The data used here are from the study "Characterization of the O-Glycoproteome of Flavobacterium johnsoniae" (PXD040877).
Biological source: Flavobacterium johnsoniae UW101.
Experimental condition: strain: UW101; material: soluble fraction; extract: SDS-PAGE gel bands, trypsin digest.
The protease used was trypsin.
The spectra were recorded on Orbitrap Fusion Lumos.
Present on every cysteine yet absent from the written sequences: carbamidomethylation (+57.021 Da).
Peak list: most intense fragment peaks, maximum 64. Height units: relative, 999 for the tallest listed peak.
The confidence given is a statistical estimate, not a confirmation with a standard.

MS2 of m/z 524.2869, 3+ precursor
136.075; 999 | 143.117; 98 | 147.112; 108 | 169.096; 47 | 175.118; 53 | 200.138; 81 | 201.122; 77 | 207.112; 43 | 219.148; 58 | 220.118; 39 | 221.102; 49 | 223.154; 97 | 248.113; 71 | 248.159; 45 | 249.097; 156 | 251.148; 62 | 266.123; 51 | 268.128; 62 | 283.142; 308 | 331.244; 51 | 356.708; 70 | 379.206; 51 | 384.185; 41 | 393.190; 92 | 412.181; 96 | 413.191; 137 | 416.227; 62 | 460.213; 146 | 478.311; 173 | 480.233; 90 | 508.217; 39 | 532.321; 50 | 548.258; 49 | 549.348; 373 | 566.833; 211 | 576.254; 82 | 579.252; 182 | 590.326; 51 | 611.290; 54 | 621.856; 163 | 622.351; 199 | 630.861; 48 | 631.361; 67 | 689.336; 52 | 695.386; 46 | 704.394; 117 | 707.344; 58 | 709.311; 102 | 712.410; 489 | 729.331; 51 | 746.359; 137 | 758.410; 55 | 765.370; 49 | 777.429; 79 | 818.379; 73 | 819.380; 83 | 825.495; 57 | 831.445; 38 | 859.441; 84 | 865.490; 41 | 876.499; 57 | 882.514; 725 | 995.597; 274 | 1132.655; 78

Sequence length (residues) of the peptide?
Residue count: 12.

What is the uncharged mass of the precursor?
(m/z − 1.00728) × 3 = 1569.839 Da.

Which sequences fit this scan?
YFQHIGIYAFR[Dimethyl]K [90%]

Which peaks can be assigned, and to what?
* 136.075 = imm. Y
* 882.514 = y7+
* 712.410 = y5+
* 549.348 = y4+
* 283.142 = a2+
* 995.597 = y8+
* 566.833 = y9++
* 622.351 = y10-NH3++
* 478.311 = y3+
* 413.191 = internal FQH
* 746.359 = b6+
* 704.394 = y11++
* 147.112 = y1+
* 223.154 = internal HI-CO
* 859.441 = b7+
* 576.254 = b4+
* 1132.655 = y9+
* 356.708 = y5++
* 631.361 = y10++ M+1
* 251.148 = internal HI
* 825.495 = y6+
* 689.336 = b5+
* 331.244 = y2+
* 379.206 = internal QHI
* 266.123 = internal QH
* 729.331 = b6-NH3+
* 532.321 = y4-NH3+
* 548.258 = a4+
* 630.861 = y10++
* 695.386 = y5-NH3+
* 865.490 = y7-NH3+
* 831.445 = a7+

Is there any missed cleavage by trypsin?
Zero.

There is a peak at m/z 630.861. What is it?
At m/z 630.861: y10++, corresponding to the last 10 residues (QHIGIYAFRK), charge 2+.

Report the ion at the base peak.
At m/z 136.075 the ion is imm. Y, which denotes the immonium ion of tyrosine.

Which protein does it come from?
3-deoxy-manno-octulosonate cytidylyltransferase (kdsB, A5FBA3), residues 173 to 184.